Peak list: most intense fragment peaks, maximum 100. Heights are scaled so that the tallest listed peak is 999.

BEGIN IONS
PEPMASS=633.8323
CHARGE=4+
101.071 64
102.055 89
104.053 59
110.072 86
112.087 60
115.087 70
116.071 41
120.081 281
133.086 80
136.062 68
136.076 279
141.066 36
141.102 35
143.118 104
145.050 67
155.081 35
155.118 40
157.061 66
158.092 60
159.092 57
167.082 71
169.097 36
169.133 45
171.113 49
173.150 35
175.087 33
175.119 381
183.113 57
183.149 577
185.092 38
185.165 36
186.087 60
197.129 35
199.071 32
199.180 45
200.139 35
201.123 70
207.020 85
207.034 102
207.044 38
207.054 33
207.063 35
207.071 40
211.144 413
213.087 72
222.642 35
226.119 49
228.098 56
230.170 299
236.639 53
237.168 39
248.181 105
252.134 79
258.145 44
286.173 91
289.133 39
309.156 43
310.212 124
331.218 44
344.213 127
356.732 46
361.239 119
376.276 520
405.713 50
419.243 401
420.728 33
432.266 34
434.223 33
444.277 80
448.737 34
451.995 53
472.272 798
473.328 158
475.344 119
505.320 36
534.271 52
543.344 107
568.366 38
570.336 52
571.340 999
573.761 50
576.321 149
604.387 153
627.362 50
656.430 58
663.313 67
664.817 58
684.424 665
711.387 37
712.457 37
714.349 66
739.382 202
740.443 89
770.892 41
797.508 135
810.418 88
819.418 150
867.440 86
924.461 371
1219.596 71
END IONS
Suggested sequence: (+229.16)-NQVIIPLVLS(+79.97)PDRDEDLMR
P(correct): 0.99
Alternative assignments: -
Elemental formula: C104[13C]4H184N28[15N]O36PS
Calculated mass: 2531.3022 Da
Precursor error: -0.8 ppm
Cleavages seen: 10 of 18
Source protein: Mediator of RNA polymerase II transcription subunit 8 (MED8, Q96G25)
Position in protein: 73-91
Protein's organism: Homo sapiens
Measured neutral mass: 2531.300 Da
Stretches of unproven order: P6-S10, P11-D14, L17-M18
Peak labels:
- immonium Q, 101.071
- immonium E, 102.055
- immonium M, 104.053
- immonium R-17, 112.087
- y1-17, 158.092
- y1, 175.119
- whole tag, 230.170
- y2-17, 289.133
- internal-PLV, 310.212
- b1, 344.213
- y3, 419.243
- a2, 444.277
- b2, 472.272
- y4, 534.271
- a3, 543.344
- b3, 571.340
- y9(2+), 573.761
- a4, 656.430
- y5, 663.313
- y11-98(2+), 664.817
- b4, 684.424
- y12-98(2+), 714.349
- y13-98(2+), 770.892
- b5, 797.508
- y14-98(2+), 819.418

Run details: Species of origin: Homo sapiens. The sample: strain: MCF-7; material: cells; mixed conditions: estrogen; estrogen plus rapamycin. Tandem mass spectra were obtained on Q Exactive.